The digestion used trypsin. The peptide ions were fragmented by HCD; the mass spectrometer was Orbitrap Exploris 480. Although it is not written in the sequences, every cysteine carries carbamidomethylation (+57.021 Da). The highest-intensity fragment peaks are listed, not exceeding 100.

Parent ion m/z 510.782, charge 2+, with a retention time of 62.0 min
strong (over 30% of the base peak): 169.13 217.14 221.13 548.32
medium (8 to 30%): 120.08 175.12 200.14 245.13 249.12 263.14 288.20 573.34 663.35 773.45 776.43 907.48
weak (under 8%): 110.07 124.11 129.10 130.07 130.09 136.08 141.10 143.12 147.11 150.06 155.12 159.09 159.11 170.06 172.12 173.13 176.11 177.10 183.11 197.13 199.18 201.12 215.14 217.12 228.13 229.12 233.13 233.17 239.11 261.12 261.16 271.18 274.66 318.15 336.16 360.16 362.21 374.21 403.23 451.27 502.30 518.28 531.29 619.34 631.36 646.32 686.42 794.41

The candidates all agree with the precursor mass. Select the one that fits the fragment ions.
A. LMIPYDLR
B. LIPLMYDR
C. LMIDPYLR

(C)

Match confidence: secure
Marked peaks: 136.08 imm(Y), 175.12 y(1), 201.12 ID-CO internal, 217.14 a(2), 229.12 ID internal, 233.13 PY-CO internal, 245.13 b(2), 261.12 PY internal, 271.18 y(2)-NH3, 274.66 y(4)²⁺, 288.20 y(2), 360.16 MID internal, 374.21 PYL internal, 451.27 y(3), 531.29 y(4)-NH3, 548.32 y(4), 646.32 y(5)-NH3, 663.35 y(5), 776.43 y(6), 907.48 y(7)